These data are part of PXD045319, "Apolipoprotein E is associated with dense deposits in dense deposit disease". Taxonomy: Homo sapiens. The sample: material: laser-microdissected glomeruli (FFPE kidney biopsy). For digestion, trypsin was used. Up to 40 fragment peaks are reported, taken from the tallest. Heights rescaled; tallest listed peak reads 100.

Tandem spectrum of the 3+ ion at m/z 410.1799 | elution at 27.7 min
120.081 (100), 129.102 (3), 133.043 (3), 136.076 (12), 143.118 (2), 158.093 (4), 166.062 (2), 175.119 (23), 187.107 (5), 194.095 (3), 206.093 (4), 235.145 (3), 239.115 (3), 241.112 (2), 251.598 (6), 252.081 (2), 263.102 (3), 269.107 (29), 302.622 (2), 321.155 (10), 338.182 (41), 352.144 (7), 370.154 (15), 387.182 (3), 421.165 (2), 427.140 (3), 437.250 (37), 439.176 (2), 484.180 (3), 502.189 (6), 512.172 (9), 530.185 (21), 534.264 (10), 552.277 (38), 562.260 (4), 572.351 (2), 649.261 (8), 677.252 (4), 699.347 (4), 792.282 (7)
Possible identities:
1. MHTC[Carbamidomethyl]FDVYR	99%
Modifications: carbamidomethylation on C4
Elemental formula: C53H77N15O15S2
Theoretical neutral mass: 1227.5165 Da
Error: +1.1 ppm
Explained intensity: 88%
Bonds covered: 7 of 8
Organism: Homo sapiens
Peak assignments:
m/z 175.12: y1
m/z 338.18: y2
m/z 437.25: y3
m/z 552.28: y4
m/z 699.35: y5
m/z 269.11: b2
m/z 370.15: b3
m/z 530.19: b4
m/z 677.25: b5
m/z 792.28: b6
m/z 158.09: y1-17
m/z 321.16: y2-17
m/z 534.26: y4-18
m/z 352.14: b3-18
m/z 512.17: b4-18
m/z 241.11: a2
m/z 502.19: a4
m/z 649.26: a5
m/z 239.12: internal-HT
m/z 263.10: internal-FD
m/z 120.08: imm. F
m/z 133.04: imm. C(cam)
m/z 136.08: imm. Y